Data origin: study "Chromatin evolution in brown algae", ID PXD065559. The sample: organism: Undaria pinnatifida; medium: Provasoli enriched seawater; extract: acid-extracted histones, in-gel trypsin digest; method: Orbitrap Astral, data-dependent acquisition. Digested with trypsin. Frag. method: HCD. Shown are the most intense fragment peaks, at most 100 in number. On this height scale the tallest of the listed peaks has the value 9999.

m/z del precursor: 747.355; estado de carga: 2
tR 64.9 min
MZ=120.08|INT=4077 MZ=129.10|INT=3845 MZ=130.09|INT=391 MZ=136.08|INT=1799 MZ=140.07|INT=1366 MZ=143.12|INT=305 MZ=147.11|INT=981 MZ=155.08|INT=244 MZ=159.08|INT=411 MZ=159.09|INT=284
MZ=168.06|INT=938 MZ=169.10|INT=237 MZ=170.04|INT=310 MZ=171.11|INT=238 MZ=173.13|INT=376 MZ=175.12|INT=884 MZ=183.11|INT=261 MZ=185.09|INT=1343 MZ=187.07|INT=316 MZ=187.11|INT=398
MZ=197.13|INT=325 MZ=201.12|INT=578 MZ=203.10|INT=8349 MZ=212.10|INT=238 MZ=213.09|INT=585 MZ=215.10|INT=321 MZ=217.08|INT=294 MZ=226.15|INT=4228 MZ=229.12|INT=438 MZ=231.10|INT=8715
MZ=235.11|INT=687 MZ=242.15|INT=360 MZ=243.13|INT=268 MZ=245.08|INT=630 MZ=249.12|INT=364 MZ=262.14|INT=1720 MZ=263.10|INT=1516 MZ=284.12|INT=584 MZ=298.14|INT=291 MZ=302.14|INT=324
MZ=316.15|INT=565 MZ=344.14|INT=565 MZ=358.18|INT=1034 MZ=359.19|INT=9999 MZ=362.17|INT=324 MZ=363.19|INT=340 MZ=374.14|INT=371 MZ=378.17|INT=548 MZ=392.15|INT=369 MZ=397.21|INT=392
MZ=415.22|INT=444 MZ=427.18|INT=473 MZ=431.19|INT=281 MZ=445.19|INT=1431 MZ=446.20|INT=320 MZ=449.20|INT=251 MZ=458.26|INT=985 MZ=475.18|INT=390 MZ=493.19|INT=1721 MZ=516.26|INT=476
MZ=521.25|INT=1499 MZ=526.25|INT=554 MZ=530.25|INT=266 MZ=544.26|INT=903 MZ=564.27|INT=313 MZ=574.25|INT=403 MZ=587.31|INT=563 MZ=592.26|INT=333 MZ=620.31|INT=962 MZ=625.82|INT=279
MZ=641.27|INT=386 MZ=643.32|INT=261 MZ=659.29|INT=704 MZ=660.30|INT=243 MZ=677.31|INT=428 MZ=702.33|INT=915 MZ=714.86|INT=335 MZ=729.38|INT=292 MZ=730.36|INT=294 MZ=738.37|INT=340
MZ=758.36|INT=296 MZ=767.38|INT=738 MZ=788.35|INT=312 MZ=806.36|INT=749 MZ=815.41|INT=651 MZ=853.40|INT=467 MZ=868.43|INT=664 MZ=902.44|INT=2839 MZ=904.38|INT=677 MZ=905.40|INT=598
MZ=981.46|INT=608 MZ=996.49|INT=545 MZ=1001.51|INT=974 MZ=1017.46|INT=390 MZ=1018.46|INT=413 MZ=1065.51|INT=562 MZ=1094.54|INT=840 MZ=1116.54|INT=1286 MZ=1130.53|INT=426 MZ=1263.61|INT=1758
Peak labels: 120.08 Imm-F, 169.10 int. VS-H2O, 173.13 int. SL-CO, 183.11 int. SL-H2O, 187.11 int. VS, 197.13 int. VP, 201.12 int. SL, 203.10 a2, 213.09 b2-H2O, 215.10 int. DV, 217.08 int. DE-CO, 226.15 int. PK, 229.12 int. LD, 231.10 b2, 235.11 int. FD-CO, 245.08 int. DE, 262.14 y2, 263.10 int. FD, 284.12 int. DVS-H2O, 298.14 int. SLD-H2O, 302.14 int. DVS, 316.15 int. SLD, 344.14 int. DEV, 359.19 y3, 362.17 int. FDV, 374.14 int. EFD-H2O, 378.17 b3, 392.15 int. EFD, 415.22 int. DVSL, 445.19 int. SLDE, 449.20 int. FDVS, 458.26 y4, 475.18 b4-H2O, 493.19 b4, 564.27 a5, 574.25 b5-H2O, 592.26 b5, 702.33 y6, 815.41 y7, 902.44 y8, 1001.51 y9, 1116.54 y10, 1263.61 y11
Potential peptides:
#1 TEFDVSLDEVPKD (confidence 0.99)
Neutral mass: 1492.695 Da